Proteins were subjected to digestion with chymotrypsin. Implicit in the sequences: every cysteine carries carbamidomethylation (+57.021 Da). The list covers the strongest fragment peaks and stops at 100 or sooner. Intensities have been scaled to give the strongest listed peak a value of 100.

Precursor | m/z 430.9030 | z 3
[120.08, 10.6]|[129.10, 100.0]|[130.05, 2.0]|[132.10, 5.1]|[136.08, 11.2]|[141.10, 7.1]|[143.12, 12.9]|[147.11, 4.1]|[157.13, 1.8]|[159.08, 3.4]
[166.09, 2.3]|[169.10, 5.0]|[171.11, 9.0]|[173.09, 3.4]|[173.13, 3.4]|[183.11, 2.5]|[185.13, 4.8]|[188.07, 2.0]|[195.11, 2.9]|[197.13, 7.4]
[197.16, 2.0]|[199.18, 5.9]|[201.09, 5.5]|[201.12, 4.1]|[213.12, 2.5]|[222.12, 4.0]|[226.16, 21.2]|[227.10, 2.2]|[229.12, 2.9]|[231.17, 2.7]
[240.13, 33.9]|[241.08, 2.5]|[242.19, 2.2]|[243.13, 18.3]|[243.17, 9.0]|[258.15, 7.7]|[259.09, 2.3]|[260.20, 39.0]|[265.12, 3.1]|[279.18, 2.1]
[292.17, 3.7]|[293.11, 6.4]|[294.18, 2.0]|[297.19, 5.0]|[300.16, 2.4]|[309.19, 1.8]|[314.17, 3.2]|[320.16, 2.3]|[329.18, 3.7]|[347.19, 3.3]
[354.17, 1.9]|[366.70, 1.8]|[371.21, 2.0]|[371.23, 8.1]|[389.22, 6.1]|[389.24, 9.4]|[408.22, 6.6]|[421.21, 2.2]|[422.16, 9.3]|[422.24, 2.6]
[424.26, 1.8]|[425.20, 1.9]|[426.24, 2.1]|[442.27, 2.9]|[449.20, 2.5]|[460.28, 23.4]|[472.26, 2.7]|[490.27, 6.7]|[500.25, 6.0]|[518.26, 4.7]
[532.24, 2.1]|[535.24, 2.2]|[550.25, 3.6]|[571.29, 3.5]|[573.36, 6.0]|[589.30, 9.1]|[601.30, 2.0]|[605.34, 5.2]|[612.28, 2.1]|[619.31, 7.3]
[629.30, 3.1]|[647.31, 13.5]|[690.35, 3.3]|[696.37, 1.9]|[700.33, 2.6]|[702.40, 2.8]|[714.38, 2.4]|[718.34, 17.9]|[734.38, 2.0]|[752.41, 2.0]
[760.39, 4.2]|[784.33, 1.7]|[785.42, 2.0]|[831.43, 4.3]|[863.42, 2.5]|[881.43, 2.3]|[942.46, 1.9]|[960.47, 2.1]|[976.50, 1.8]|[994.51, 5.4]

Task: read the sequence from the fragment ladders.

In neutral form, the 3+ precursor at m/z 430.9030 has a mass of 1289.687 Da.

Reading from the C-terminal end, the y series starts at water plus a proton (19.018):
y1 132.10: +113.08 = L/I
y2 260.20: +128.10 = K
y3 389.24: +129.04 = E
y4 460.28: +71.04 = A
y5 573.36: +113.08 = L/I
y6 702.40: +129.04 = E
y8 994.51: +292.11 = a gap consistent with E + Y
What remains between the final y ion and the whole peptide (MH+)? 296.18 = residues not identified by this step

b ions in order from the N-terminus, measured from a proton (1.007):
b2 169.10: +168.09 = a gap consistent with A + P
b3 297.19: +128.09 = K
b5 589.30: +292.11 = a gap consistent with E + Y
b6 718.34: +129.04 = E
b7 831.43: +113.09 = L/I

What the steps support is (168.09 Da)K(292.11 Da)ELAEKL; they leave the rest open. Read L as L or I.

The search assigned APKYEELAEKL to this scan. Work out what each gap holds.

- AP: calculated 168.090, observed 168.09
- YE: calculated 292.106, observed 292.11
Peptide mass: 1289.687 Da (calculated).

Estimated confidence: 0.98
Ion assignments:
- 132.10: y1
- 136.08: imm Y
- 141.10: a2
- 169.10: b2
- 242.19: y2-H2O
- 243.17: y2-NH3
- 260.20: y2
- 279.18: b3-H2O
- 297.19: b3
- 314.17: int ELA
- 329.18: int AEK
- 371.23: y3-H2O
- 389.22: int PKY
- 389.24: y3
- 421.21: int KYE
- 422.16: int YEE
- 442.27: y4-H2O
- 460.28: y4
- 518.26: int PKYE
- 535.24: int YEEL
- 550.25: int KYEE
- 571.29: b5-H2O
- 573.36: y5
- 589.30: b5
- 647.31: int PKYEE
- 690.35: a6
- 700.33: b6-H2O
- 702.40: y6
- 718.34: b6
- 760.39: int PKYEEL
- 831.43: b7
- 976.50: y8-H2O
- 994.51: y8